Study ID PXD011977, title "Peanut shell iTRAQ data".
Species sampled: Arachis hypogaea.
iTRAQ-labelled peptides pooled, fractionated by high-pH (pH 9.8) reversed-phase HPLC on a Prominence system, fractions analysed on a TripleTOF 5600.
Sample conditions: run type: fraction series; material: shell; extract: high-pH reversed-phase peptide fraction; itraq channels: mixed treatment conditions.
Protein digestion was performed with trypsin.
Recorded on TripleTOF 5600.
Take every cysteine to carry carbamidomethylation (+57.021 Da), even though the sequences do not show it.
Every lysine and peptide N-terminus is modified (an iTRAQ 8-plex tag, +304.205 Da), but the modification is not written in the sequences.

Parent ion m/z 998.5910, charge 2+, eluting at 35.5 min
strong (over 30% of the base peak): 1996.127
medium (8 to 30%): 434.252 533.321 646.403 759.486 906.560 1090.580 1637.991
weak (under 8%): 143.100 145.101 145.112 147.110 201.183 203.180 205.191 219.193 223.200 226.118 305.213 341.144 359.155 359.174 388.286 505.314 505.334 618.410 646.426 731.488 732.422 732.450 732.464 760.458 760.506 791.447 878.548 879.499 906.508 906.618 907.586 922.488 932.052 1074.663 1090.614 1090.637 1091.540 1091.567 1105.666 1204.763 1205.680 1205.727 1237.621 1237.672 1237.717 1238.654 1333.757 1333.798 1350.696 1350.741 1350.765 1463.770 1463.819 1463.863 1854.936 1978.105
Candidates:
1. EVLLFPAMKPQD (confident)
Mods: only the fixed ones
Formula: C78[13C]14H150N20[15N]2O24S
Calculated mass: 1995.1324 Da
Precursor error: +17.5 ppm
Bonds covered: 9 of 11
Measured neutral mass: 1995.167 Da
Peak identities: 359.155 -> y3 | 791.447 -> y4 | 922.488 -> y5 | 1090.580 -> y7 | 1237.672 -> y8 | 1350.741 -> y9 | 1463.819 -> y10 | 732.422 -> y10^2 | 434.252 -> b1 | 533.321 -> b2 | 646.403 -> b3 | 759.486 -> b4 | 906.560 -> b5 | 1074.663 -> b7 | 1205.680 -> b8 | 1637.991 -> b9 | 932.052 -> b11^2 | 341.144 -> y3-18 | 505.334 -> a2 | 618.410 -> a3 | 1996.127 -> p | 226.118 -> internal-PQ | 305.213 -> whole tag